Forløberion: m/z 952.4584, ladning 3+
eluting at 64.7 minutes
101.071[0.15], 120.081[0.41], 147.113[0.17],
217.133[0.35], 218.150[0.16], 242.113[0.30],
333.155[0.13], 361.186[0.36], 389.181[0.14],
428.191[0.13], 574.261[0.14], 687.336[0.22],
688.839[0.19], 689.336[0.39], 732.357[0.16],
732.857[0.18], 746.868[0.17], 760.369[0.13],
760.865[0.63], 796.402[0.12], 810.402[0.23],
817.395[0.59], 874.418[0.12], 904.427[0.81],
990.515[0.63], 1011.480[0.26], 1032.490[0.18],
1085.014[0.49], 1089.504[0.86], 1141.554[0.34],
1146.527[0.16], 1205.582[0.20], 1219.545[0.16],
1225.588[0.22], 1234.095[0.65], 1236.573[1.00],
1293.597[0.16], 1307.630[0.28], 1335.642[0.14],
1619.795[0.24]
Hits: {"SGPFGQIFRPDNFVFGQSGAGNNWAKG": "almost certain, 98%"}
PTMs: none
Monoisotopic mass: 2854.3576 Da
Precursor mass error: -1.5 ppm
Bond coverage: 14 of 26
Neutral mass: 2854.353 Da
Peak identities:
101.071[0.15] = imm(Q), 120.081[0.41] = imm(F), 147.113[0.17] = ?,
217.133[0.35] = ?, 218.150[0.16] = ?, 242.113[0.30] = b3,
333.155[0.13] = internal FGQ, 361.186[0.36] = a4, 389.181[0.14] = b4,
428.191[0.13] = b5-H2O, 574.261[0.14] = b6, 687.336[0.22] = ?,
688.839[0.19] = ?, 689.336[0.39] = y6, 732.357[0.16] = b13++,
732.857[0.18] = b13++ 13C, 746.868[0.17] = ?, 760.369[0.13] = ?,
760.865[0.63] = ?, 796.402[0.12] = ?, 810.402[0.23] = ?,
817.395[0.59] = y8, 874.418[0.12] = y9, 904.427[0.81] = ?,
990.515[0.63] = b9, 1011.480[0.26] = y19++, 1032.490[0.18] = ?,
1085.014[0.49] = y20++, 1089.504[0.86] = y11, 1141.554[0.34] = y21++,
1146.527[0.16] = y12, 1205.582[0.20] = y22++, 1219.545[0.16] = ?,
1225.588[0.22] = y23-NH3++, 1234.095[0.65] = y23++, 1236.573[1.00] = ?,
1293.597[0.16] = y13, 1307.630[0.28] = y24++, 1335.642[0.14] = ?,
1619.795[0.24] = ?

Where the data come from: Organism: Homo sapiens. Experimental condition: clinical group: histologically normal; time: fetal; material: brain; extract: SDS-PAGE gel protein fractionation; method: gel fractionation, LTQ Orbitrap Velos; fraction: 13. Fragmentation used: HCD.